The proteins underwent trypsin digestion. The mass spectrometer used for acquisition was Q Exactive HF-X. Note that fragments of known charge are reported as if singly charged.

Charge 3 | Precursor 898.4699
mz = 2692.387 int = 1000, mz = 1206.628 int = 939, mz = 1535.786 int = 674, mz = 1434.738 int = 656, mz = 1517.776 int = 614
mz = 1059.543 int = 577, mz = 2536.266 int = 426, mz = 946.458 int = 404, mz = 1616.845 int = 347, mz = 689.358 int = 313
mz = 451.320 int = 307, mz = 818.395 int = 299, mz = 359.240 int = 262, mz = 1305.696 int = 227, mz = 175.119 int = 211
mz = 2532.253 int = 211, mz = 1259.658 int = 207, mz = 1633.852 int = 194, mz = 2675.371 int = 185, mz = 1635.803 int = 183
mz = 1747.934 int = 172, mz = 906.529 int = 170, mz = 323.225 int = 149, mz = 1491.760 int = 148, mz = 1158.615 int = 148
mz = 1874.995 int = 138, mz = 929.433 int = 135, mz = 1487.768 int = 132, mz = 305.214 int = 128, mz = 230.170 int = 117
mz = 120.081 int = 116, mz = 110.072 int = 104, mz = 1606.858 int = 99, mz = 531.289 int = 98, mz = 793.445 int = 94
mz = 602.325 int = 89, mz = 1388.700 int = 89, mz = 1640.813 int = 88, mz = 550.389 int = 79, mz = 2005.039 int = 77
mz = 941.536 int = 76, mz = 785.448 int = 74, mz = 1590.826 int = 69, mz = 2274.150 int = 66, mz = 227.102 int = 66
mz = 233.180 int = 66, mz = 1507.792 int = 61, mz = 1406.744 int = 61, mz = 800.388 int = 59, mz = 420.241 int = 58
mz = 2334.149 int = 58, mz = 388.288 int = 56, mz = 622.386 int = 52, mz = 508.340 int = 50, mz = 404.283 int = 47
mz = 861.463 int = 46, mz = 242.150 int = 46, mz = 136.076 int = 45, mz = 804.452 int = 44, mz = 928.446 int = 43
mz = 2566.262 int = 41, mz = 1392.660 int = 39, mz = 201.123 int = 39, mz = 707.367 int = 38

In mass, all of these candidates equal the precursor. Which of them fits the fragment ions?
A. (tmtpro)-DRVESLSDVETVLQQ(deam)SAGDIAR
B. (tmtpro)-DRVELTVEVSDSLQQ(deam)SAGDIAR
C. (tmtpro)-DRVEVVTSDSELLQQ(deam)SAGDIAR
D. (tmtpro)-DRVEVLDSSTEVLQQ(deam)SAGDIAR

(tmtpro)-DRVESLSDVETVLQQ(deam)SAGDIAR, choice A. How many b and y ions match? 21 for A, 13 for B, 15 for C and 18 for D.

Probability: 98%
Identified fragments: 175.119 (y1+); 359.240 (y3+); 531.289 (y5+); 602.325 (y6+); 689.358 (y7+); 818.395 (y8+); 946.458 (y9+); 1059.543 (y10+); 1158.615 (y11+); 1259.658 (y12+); 1388.700 (y13+); 1487.768 (y14+); 2274.150 (y21+); 420.241 (b1+); 804.452 (b4+); 1206.628 (b8+); 1305.696 (b9+); 1434.738 (b10+); 1535.786 (b11+); 1747.934 (b13+); 2005.039 (b15+); 800.388 (y8-H2O+); 928.446 (y9-H2O+); 929.433 (y9-NH3+); 1517.776 (b11-H2O+); 1616.845 (b12-H2O+); 1406.744 (a10+); 1507.792 (a11+); 201.123 (SL internal); 242.150 (LQ internal); 305.214 (intact tag)